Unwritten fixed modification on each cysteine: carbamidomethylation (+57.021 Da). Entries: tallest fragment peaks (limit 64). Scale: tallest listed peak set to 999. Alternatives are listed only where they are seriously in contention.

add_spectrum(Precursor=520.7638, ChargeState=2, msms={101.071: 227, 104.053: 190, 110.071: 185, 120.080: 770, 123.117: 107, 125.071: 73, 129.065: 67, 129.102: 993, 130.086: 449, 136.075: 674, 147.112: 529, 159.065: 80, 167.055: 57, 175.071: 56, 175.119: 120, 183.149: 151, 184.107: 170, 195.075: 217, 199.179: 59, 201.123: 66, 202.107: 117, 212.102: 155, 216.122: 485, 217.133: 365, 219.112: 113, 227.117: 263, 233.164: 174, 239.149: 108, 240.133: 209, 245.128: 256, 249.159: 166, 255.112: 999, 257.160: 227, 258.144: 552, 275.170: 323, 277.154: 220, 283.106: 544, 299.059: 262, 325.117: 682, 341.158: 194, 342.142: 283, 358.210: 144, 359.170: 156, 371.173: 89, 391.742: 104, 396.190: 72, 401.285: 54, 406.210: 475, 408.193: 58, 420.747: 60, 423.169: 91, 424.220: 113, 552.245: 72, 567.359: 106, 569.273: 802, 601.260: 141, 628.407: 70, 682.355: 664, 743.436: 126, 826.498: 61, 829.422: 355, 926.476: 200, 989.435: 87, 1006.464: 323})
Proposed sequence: NPFLFM[+15.9949]QK, probability 99%
Modifications: oxidation on M6
Molecular formula: C49H73N11O12S
Calculated mass: 1039.5161 Da
Protein: Fatty acid synthase subunit alpha (DASC09_027220, A0AAV5QKT0)
Location: 776-783
Order taken from the database: F5-M6
Ion assignments: 101.071 is imm(Q), 104.053 is imm(M), 120.080 is imm(F), 129.102 is y(1)-H2O, 130.086 is y(1)-NH3, 147.112 is y(1), 184.107 is a(2), 195.075 is b(2)-NH3, 212.102 is b(2), 257.160 is y(2)-H2O, 258.144 is y(2)-NH3, 275.170 is y(2), 341.158 is b(3)-H2O, 342.142 is b(3)-NH3, 358.210 is y(3)-CH4SO, 359.170 is b(3), 408.193 is internal-LFM[+15.9949], 423.169 is internal-FM[+15.9949]Q, 552.245 is y(4)-NH3, 569.273 is y(4), 682.355 is y(5), 829.422 is y(6), 926.476 is y(7)

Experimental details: Taxon: Saccharomycopsis capsularis. Sample conditions: strain: Y-17639; genotype: wild type; material: cells; medium: YM agar; time: 24 days; condition: sporulation. Digestion was done with trypsin. Mass spectrometer used: Q Exactive. Peaks come from MaxQuant's processed lists, in which most multiply charged fragments are given as 1+.